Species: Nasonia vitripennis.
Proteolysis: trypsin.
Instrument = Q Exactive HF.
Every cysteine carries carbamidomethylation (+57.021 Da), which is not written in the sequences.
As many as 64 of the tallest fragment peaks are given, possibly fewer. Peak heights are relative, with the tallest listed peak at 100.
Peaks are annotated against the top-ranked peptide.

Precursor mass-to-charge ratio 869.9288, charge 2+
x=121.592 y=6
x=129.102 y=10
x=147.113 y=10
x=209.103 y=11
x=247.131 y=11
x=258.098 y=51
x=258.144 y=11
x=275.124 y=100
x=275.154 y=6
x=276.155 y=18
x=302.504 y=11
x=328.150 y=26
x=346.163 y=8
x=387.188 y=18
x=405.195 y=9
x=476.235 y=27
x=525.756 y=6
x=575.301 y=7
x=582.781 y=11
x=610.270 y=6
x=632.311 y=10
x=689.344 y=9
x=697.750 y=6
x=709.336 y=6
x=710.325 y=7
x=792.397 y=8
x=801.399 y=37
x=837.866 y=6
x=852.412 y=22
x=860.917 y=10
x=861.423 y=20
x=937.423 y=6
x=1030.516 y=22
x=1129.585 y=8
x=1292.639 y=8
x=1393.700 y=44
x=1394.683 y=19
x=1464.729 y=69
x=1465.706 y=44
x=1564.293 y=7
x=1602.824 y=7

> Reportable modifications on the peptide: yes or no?
None to report.

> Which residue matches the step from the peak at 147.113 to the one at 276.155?
The peaks are 129.042 apart, matching glutamate (E) with residue mass 129.043.

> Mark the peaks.
147.113 -> y(1) | 276.155 -> y(2) | 405.195 -> y(3) | 476.235 -> y(4) | 575.301 -> y(5) | 689.344 -> y(6) | 1030.516 -> y(9) | 1129.585 -> y(10) | 1292.639 -> y(11) | 1393.700 -> y(12) | 1464.729 -> y(13) | 801.399 -> y(14) 2+ | 275.124 -> b(2) | 346.163 -> b(3) | 610.270 -> b(5) | 709.336 -> b(6) | 937.423 -> b(8) | 525.756 -> b(9) 2+ | 582.781 -> b(10) 2+ | 632.311 -> b(11) 2+ | 129.102 -> y(1)-H2O | 258.144 -> y(2)-H2O | 387.188 -> y(3)-H2O | 792.397 -> y(14)-H2O 2+ | 328.150 -> b(3)-H2O | 247.131 -> a(2) | 860.917 -> precursor-H2O 2+ | 861.423 -> precursor-NH3 2+ | 209.103 -> internal HA

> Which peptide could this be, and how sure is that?
HHATYVNNLNVAEEK
Confidence: 99%

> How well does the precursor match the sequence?
The mass error is -0.2 ppm, as the calculated m/z is 869.9290.